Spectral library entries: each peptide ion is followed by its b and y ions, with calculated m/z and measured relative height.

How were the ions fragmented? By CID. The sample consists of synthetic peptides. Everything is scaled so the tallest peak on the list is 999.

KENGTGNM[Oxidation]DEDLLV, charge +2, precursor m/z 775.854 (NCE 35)
(231.1703,56) "y2"
(258.1448,16) "b2"
(344.2544,22) "y3"
(351.1643,4) "b7++"
(372.1878,26) "b3"
(429.2092,17) "b4"
(459.2813,23) "y4"
(482.1955,12) "b9++"
(530.2569,72) "b5"
(587.2784,78) "b6"
(588.3239,35) "y5"
(604.2302,74) "b11++"
(660.7723,266) "b12++"
(701.3213,81) "b7"
(703.3509,314) "y6"
(717.3143,999) "b13++"
(848.3567,48) "b8"
(850.3863,17) "y7"
(963.3836,41) "b9"
(964.4292,38) "y8"
(1021.4507,65) "y9"
(1092.4263,68) "b10"
(1122.4983,30) "y10"
(1179.5198,40) "y11"
(1207.4531,83) "b11"
(1293.5627,20) "y12"
(1320.5372,412) "b12"
(1422.6053,6) "y13"
(1433.6213,14) "b13"

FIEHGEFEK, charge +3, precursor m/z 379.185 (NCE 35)
(138.5813,1) "y2++"
(147.1128,28) "y1"
(212.1155,2) "y3++"
(261.1598,149) "b2"
(264.1343,53) "b4++"
(276.1554,5) "y2"
(292.6450,6) "b5++"
(305.1476,6) "y5++"
(357.1663,17) "b6++"
(373.6770,69) "y6++"
(390.2024,4) "b3"
(423.2238,44) "y3"
(438.1983,999) "y7++"
(494.7404,425) "y8++"
(495.2218,386) "b8++"
(527.2612,10) "b4"
(552.2664,10) "y4"
(584.2827,2) "b5"
(609.2878,107) "y5"
(713.3253,12) "b6"
(746.3468,19) "y6"
(860.3937,12) "b7"
(875.3893,1) "y7"

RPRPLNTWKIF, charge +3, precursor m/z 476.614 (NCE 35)
(166.0863,60) "y1"
(204.1363,1) "y3++"
(205.6348,5) "b3++"
(254.1611,8) "b2"
(279.1703,94) "y2"
(297.1759,1) "y4++"
(310.7032,2) "b5++"
(347.6998,2) "y5++"
(404.7213,8) "y6++"
(407.2653,15) "y3"
(410.2623,26) "b3"
(418.2485,26) "b7++"
(461.2633,195) "y7++"
(507.3150,1) "b4"
(509.7896,4) "y8++"
(511.2881,223) "b8++"
(575.3356,999) "b9++"
(593.3446,45) "y4"
(620.3991,6) "b5"
(631.8777,192) "b10++"
(636.3666,35) "y10++"
(694.3923,2) "y5"
(734.4420,1) "b6"
(808.4352,2) "y6"
(835.4897,3) "b7"
(1018.5720,1) "y8"
(1021.5690,1) "b8"
(1149.6639,1) "b9"
(1174.6731,1) "y9"
(1271.7260,1) "y10"

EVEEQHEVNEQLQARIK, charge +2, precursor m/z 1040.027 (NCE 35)
(358.1609,18) "b3"
(416.2980,103) "y3"
(487.2035,272) "b4"
(487.3351,272) "y4"
(547.7411,4) "b9++"
(550.3146,12) "y9++"
(599.8488,38) "y10++"
(612.2624,6) "b10++"
(615.2620,279) "b5"
(615.3937,279) "y5"
(664.3701,23) "y11++"
(676.2917,19) "b11++"
(728.4777,318) "y6"
(732.8995,310) "y12++"
(752.3210,149) "b6"
(796.9288,333) "y13++"
(832.3815,31) "b14++"
(856.5363,378) "y7"
(861.4501,399) "y14++"
(881.3635,453) "b7"
(910.4321,588) "b15++"
(925.9714,324) "y15++"
(966.9741,999) "b16++"
(980.4319,455) "b8"
(985.5789,222) "y8"
(1094.4749,139) "b9"
(1099.6218,650) "y9"
(1198.6902,656) "y10"
(1223.5175,175) "b10"
(1327.7328,530) "y11"
(1351.5760,102) "b11"
(1464.6602,480) "b12"
(1464.7917,480) "y12"
(1592.7188,94) "b13"
(1592.8503,94) "y13"
(1663.7559,61) "b14"
(1721.8929,7) "y14"

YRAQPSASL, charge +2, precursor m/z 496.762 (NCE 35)
(132.1019,1) "y1"
(219.1339,310) "y2"
(260.1373,1) "b4++"
(290.1711,39) "y3"
(320.1717,50) "b2"
(352.1797,9) "b6++"
(377.2031,16) "y4"
(387.6983,77) "b7++"
(391.2088,21) "b3"
(415.2299,4) "y8++"
(431.2143,999) "b8++"
(474.2558,871) "y5"
(519.2674,881) "b4"
(602.3144,10) "y6"
(616.3202,20) "b5"
(673.3515,50) "y7"
(703.3522,115) "b6"
(774.3893,566) "b7"
(829.4526,2) "y8"
(861.4213,193) "b8"

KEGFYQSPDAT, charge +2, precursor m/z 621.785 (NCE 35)
(191.1026,27) "y2"
(258.1448,39) "b2"
(306.1296,13) "y3"
(315.1663,9) "b3"
(377.1819,1) "b6++"
(403.1823,454) "y4"
(462.2347,262) "b4"
(469.2243,16) "b8++"
(490.2144,690) "y5"
(526.7378,101) "b9++"
(562.2563,999) "b10++"
(625.2980,84) "b5"
(753.3566,863) "b6"
(781.3363,274) "y7"
(840.3887,664) "b7"
(928.4047,21) "y8"
(937.4414,15) "b8"
(985.4261,48) "y9"
(1052.4684,226) "b9"
(1114.4688,4) "y10"
(1123.5055,172) "b10"

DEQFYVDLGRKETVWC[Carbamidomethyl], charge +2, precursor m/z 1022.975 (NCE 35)
(365.1278,227) "y2"
(373.1354,138) "b3"
(464.1962,11) "y3"
(520.2038,278) "b4"
(565.2439,37) "y4"
(574.7977,43) "y9++"
(632.3112,9) "y10++"
(681.8453,27) "y11++"
(683.2672,281) "b5"
(694.2865,20) "y5"
(740.8570,103) "b12++"
(763.3770,306) "y12++"
(782.3356,364) "b6"
(791.3808,88) "b13++"
(822.3815,70) "y6"
(836.9113,66) "y13++"
(840.9150,382) "b14++"
(897.3625,183) "b7"
(900.9406,239) "y14++"
(933.9547,294) "b15++"
(965.4618,938) "y15++"
(978.4825,354) "y7"
(1010.4465,44) "b8"
(1035.5040,266) "y8"
(1067.4680,57) "b9"
(1148.5881,999) "y9"
(1223.5691,239) "b10"
(1263.6150,478) "y10"
(1351.6641,234) "b11"
(1362.6835,206) "y11"
(1480.7067,168) "b12"
(1525.7468,121) "y12"
(1581.7544,69) "b13"
(1672.8152,34) "y13"
(1680.8228,299) "b14"
(1866.9021,9) "b15"

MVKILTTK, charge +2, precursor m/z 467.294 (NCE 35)
(147.1128,21) "y1"
(231.1162,178) "b2"
(248.1605,44) "y2"
(288.1918,2) "y5++"
(293.1933,2) "b5++"
(343.7171,111) "b6++"
(349.2082,119) "y3"
(352.2393,375) "y6++"
(359.2112,43) "b3"
(394.2409,6) "b7++"
(401.7735,130) "y7++"
(462.2922,101) "y4"
(472.2952,59) "b4"
(575.3763,495) "y5"
(585.3793,87) "b5"
(686.4269,73) "b6"
(703.4713,999) "y6"
(787.4746,47) "b7"
(802.5397,165) "y7"

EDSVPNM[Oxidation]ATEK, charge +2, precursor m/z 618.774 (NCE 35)
(245.0768,12) "b2"
(276.1554,3) "y2"
(298.1414,1) "y5++"
(332.1089,27) "b3"
(377.2031,9) "y3"
(403.6893,147) "y7++"
(431.1772,90) "b4"
(448.2402,17) "y4"
(453.2235,12) "y8++"
(496.7395,14) "y9++"
(528.2300,3) "b5"
(554.2530,3) "y10++"
(595.2756,8) "y5"
(642.2729,2) "b6"
(709.3185,17) "y6"
(789.3083,11) "b7"
(806.3713,999) "y7"
(860.3455,3) "b8"
(905.4397,24) "y8"
(961.3931,2) "b9"
(992.4717,27) "y9"
(1090.4358,4) "b10"
(1107.4987,1) "y10"